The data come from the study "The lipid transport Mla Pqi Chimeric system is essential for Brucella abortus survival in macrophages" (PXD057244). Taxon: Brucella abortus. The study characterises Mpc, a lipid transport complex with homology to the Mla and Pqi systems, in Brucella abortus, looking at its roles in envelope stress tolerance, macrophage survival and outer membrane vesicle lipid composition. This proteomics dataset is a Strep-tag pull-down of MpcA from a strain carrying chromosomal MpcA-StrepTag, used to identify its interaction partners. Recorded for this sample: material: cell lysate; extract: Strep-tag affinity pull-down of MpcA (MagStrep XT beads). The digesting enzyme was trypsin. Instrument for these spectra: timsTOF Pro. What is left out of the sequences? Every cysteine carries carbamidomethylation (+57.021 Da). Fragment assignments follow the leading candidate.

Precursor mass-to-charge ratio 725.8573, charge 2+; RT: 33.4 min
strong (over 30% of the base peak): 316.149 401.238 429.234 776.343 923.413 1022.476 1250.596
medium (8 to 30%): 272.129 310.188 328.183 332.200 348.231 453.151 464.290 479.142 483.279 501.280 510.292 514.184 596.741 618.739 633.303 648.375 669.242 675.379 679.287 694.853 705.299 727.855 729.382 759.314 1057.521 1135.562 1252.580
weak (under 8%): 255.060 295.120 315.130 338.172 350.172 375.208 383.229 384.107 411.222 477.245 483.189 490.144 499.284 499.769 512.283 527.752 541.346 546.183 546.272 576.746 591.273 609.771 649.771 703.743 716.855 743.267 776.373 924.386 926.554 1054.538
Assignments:
591.273 y5
705.299 y6
776.343 y7
923.413 y8
1022.476 y9
1135.562 y10
1250.596 y11
316.149 b3
429.234 b4
675.379 b6
759.314 y7-NH3
411.222 b4-H2O
510.292 b5-H2O
401.238 a4
716.855 prec-H2O++
315.130 int ANE
What it could be:
#1 TVDIVFANEDEAK (prob. 0.99)
Modifications: none
Formula: C63H99N15O24
Share of listed intensity explained: 54%
Bond coverage: 7 of 12
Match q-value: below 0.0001
Organism: Brucella abortus
Precursor neutral mass: 1449.700 Da